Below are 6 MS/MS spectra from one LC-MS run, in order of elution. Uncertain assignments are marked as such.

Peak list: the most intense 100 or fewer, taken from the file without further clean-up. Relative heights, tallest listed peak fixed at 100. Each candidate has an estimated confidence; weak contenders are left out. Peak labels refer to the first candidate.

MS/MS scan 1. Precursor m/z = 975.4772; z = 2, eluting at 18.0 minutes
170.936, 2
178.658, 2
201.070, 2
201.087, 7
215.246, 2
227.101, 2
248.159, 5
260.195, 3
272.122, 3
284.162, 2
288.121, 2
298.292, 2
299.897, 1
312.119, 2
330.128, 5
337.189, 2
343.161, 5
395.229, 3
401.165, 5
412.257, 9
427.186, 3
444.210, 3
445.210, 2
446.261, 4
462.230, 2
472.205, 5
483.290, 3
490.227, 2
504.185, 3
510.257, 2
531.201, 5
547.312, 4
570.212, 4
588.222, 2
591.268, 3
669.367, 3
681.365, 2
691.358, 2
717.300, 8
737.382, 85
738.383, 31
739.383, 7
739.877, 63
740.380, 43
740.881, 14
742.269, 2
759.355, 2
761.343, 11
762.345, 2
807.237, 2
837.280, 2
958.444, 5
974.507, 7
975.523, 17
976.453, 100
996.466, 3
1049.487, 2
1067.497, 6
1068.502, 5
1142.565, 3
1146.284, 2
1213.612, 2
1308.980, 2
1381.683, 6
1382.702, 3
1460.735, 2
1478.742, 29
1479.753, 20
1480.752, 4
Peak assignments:
  201.087 b_2
  272.122 internal EAA
  312.119 b_3-H2O
  330.128 b_3
  337.189 internal AAPP
  395.229 y_4-NH3
  401.165 b_4
  412.257 y_4
  444.210 a_5
  472.205 b_5
  483.290 y_5
  691.358 y_15 2+
  739.877 y_16 2+
  740.380 y_16 2+ 13C
  740.881 y_16 2+ 13C2
  1142.565 y_12
  1213.612 y_13
  1381.683 y_15
  1460.735 y_16-H2O
  1478.742 y_16
  1479.753 y_16 13C
  1480.752 y_16 13C2
Top candidate: AEEAAPPAATATAEGEAPPAK - 0.99
Mods: none | Specificity: one end was not made by the enzyme

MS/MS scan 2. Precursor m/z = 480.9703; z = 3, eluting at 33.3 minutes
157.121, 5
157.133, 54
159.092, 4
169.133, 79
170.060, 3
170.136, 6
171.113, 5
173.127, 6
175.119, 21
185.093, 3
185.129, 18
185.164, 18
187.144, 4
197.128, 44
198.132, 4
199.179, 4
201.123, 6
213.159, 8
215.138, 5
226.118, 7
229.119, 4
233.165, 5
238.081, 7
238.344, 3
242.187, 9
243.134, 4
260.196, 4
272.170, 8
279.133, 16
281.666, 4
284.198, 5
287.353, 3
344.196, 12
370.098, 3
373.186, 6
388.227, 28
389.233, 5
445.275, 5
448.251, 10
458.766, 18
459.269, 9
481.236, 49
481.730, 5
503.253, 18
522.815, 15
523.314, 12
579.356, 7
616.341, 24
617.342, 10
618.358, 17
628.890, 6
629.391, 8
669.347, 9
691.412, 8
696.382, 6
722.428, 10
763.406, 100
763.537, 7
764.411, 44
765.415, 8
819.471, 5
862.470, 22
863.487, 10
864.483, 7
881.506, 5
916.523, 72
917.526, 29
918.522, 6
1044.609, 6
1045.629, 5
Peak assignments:
  157.133 a_2
  185.129 b_2
  242.187 y_2-H2O
  260.196 y_2
  284.198 b_3
  373.186 internal PQF
  445.275 y_4
  458.766 y_8 2+
  459.269 y_8 2+ 13C
  522.815 y_9 2+
  523.314 y_9 2+ 13C
  579.356 y_10 2+
  628.890 y_11 2+
  629.391 y_11 2+ 13C
  691.412 y_6
  819.471 y_7
  916.523 y_8
  917.526 y_8 13C
  918.522 y_8 13C2
  1044.609 y_9
Top candidate: ALVLKPQFVQGIK - 0.75

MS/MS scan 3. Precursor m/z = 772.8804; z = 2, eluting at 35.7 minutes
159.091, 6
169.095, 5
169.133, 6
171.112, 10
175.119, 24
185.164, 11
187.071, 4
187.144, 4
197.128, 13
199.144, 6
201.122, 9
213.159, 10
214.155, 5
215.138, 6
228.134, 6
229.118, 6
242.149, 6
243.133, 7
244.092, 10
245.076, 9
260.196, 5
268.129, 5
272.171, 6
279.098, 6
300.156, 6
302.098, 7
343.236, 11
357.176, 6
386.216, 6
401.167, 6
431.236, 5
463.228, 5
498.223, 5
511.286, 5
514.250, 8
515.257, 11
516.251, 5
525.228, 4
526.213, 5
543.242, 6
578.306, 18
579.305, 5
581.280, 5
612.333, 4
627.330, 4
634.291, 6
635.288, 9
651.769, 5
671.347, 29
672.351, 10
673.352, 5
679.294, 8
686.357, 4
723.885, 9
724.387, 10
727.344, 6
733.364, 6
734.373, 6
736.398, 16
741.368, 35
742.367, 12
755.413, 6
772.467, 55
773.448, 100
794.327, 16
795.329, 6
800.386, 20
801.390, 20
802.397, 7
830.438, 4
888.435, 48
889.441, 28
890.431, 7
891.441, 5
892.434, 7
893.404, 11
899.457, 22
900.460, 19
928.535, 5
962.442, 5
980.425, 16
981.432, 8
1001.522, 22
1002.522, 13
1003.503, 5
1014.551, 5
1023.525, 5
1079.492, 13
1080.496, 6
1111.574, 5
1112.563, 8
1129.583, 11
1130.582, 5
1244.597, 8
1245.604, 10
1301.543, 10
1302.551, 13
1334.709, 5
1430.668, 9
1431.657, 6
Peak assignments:
  171.112 b_2
  175.119 y_1
  300.156 b_3
  302.098 internal GED
  357.176 internal DQL
  431.236 y_3
  525.228 b_5-H2O
  526.213 b_5-NH3
  543.242 b_5
  578.306 y_4
  579.305 y_4 13C
  741.368 y_5
  742.367 y_5 13C
  888.435 y_6
  889.441 y_6 13C
  1001.522 y_7
  1002.522 y_7 13C
  1112.563 y_8-NH3
  1129.583 y_8
  1130.582 y_8 13C
  1244.597 y_9
  1245.604 y_9 13C
  1430.668 y_11
Top candidate: IGEDQLFYFQQR picked at isotope +1 - 0.90
Mods: none

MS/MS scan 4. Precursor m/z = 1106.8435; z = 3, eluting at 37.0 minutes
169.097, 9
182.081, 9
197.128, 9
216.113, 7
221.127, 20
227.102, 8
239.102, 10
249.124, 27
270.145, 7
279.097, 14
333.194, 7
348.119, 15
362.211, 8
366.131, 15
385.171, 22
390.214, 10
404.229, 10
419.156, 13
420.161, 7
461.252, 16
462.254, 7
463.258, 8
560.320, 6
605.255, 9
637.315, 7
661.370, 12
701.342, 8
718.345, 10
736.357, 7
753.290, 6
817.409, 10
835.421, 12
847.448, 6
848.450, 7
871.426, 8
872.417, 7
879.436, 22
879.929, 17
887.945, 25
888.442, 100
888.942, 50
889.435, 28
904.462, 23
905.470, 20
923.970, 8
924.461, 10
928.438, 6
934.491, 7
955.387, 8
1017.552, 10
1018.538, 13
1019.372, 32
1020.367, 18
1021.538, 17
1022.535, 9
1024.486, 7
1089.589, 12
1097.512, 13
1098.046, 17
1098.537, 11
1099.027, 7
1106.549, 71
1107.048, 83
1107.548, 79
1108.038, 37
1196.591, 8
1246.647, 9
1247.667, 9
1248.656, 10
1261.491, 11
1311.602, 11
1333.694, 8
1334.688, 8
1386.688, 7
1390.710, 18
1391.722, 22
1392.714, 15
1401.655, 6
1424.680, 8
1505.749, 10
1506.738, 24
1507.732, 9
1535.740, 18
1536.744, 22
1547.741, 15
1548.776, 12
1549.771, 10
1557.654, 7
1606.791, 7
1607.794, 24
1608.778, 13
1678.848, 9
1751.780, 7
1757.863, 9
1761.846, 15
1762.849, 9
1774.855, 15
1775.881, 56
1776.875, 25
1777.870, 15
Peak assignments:
  182.081 y_1
  221.127 a_2
  239.102 y_2
  249.124 b_2
  362.211 b_3
  463.258 b_4
  718.345 b_7-H2O
  736.357 b_7
  817.409 b_8-H2O
  835.421 b_8
  872.417 b_16-H2O 2+
  934.491 b_9
  1019.372 y_9
  1020.367 y_9 13C
  1261.491 y_12
  1535.740 b_14
  1536.744 b_14 13C
  1761.846 b_16
  1762.849 b_16 13C
Top candidate: TFLTSDAVVTENKEPEPVVAGNPM[+15.9949]DNSGYGY picked at isotope +1 - 0.80

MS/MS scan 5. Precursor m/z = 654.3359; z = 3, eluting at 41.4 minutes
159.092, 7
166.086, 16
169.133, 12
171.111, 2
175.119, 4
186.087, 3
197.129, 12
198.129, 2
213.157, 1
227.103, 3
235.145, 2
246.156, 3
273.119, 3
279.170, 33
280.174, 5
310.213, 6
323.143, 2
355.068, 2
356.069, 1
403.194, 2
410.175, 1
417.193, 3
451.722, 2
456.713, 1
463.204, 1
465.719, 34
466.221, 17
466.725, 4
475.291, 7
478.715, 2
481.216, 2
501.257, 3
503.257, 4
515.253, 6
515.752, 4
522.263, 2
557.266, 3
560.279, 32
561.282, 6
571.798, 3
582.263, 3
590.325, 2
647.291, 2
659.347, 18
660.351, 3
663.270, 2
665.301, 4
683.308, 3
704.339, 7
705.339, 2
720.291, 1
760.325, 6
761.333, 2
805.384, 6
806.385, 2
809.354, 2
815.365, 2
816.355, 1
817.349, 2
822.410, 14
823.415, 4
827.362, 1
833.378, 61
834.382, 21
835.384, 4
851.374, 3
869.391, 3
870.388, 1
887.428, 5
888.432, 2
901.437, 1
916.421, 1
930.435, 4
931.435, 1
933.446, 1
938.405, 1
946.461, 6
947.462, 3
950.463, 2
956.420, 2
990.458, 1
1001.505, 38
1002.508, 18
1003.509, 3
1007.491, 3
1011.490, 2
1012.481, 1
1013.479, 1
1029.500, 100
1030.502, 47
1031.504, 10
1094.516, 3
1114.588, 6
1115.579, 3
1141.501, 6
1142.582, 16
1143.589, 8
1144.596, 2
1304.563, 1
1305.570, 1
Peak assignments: nothing assigned
Top candidate: unknown

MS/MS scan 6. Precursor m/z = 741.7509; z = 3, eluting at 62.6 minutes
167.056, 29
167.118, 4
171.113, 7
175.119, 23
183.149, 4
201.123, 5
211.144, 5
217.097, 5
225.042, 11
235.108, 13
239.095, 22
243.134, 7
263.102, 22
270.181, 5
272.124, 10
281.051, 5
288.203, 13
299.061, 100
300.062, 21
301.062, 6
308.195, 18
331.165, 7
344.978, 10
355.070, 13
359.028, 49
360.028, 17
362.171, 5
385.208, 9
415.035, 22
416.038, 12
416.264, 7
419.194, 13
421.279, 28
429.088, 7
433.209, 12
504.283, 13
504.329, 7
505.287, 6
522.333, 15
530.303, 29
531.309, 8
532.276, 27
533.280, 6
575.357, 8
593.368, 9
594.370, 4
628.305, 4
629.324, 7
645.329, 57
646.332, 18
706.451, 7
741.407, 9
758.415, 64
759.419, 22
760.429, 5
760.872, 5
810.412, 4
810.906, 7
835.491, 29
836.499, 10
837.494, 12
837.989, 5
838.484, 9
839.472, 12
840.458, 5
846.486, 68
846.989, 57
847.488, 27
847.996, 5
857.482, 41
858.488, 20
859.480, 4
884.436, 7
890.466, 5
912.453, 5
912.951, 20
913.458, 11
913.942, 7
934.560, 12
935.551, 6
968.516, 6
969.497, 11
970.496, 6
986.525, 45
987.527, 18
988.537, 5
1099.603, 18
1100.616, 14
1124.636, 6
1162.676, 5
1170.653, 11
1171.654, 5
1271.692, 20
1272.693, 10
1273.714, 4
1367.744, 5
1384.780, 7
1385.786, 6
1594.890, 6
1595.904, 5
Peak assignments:
  171.113 internal GL
  175.119 y_1
  183.149 internal LP-CO
  211.144 internal LP
  235.108 a_2
  243.134 internal LE
  263.102 b_2
  270.181 internal VGL
  272.124 internal DVG
  288.203 y_2
  308.195 internal LPP
  362.171 b_3
  385.208 internal DVGL
  416.264 y_3
  419.194 b_4
  421.279 internal LPPI
  504.283 a_5
  505.287 a_5 13C
  530.303 y_4
  531.309 y_4 13C
  532.276 b_5
  533.280 b_5 13C
  593.368 internal PPILTA
  594.370 internal PPILTA 13C
  628.305 y_5-NH3
  629.324 b_6
  645.329 y_5
  646.332 y_5 13C
  758.415 y_6
  759.419 y_6 13C
  760.429 y_6 13C2
  839.472 b_8
  840.458 y_7-NH3
  846.486 y_15 2+
  846.989 y_15 2+ 13C
  847.488 y_15 2+ 13C2
  847.996 y_15 2+ 13C3
  857.482 y_7
  858.488 y_7 13C
  968.516 y_8-H2O
  969.497 y_8-NH3
  970.496 y_8-NH3 13C
  986.525 y_8
  987.527 y_8 13C
  988.537 y_8 13C2
  1099.603 y_9
  1124.636 b_11
  1170.653 y_10
  1171.654 y_10 13C
  1271.692 y_11
  1272.693 y_11 13C
  1367.744 y_12-NH3
  1384.780 y_12
  1385.786 y_12 13C
Top candidate: FDVGLPPILTALEVLDNQIR - 0.75

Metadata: Sample origin: Nicotiana benthamiana. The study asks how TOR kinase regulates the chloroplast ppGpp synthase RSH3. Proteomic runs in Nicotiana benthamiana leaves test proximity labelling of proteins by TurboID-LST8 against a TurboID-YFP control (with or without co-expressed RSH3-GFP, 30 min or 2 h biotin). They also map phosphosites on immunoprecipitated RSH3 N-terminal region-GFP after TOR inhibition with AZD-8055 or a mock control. Recorded for this sample: material: leaf; treatment: biotin labelling; time: 30 min; extract: streptavidin enrichment of biotinylated proteins. Protein digestion was performed with trypsin. The fragmentation method was HCD, and the measurements were made on Q Exactive.